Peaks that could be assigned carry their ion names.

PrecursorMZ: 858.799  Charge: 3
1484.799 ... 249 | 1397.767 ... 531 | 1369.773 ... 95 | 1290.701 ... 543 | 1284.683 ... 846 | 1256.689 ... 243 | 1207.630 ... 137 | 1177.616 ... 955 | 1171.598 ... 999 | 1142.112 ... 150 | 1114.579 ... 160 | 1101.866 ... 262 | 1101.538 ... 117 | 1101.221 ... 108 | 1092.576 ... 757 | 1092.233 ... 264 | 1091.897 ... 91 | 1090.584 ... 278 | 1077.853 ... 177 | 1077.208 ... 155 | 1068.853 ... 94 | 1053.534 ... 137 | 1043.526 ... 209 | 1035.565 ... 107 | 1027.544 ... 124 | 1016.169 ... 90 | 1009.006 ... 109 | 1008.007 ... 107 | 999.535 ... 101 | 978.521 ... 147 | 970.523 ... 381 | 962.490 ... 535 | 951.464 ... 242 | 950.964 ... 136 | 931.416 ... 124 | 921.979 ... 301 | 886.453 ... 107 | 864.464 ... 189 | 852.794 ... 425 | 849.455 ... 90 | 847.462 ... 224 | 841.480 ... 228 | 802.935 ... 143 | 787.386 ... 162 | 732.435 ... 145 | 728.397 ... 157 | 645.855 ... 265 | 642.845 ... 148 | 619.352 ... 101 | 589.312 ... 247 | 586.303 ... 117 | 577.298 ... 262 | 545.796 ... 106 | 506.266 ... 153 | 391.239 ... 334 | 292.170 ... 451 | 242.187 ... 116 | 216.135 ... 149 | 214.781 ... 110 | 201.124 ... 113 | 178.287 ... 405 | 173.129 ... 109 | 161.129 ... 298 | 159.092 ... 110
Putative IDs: no reliable match

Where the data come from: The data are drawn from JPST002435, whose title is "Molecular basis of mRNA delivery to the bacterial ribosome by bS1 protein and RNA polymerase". This sample is of Escherichia coli origin. Digestion of the proteins employed trypsin. Instrument: Orbitrap Fusion Lumos; fragmentation: HCD.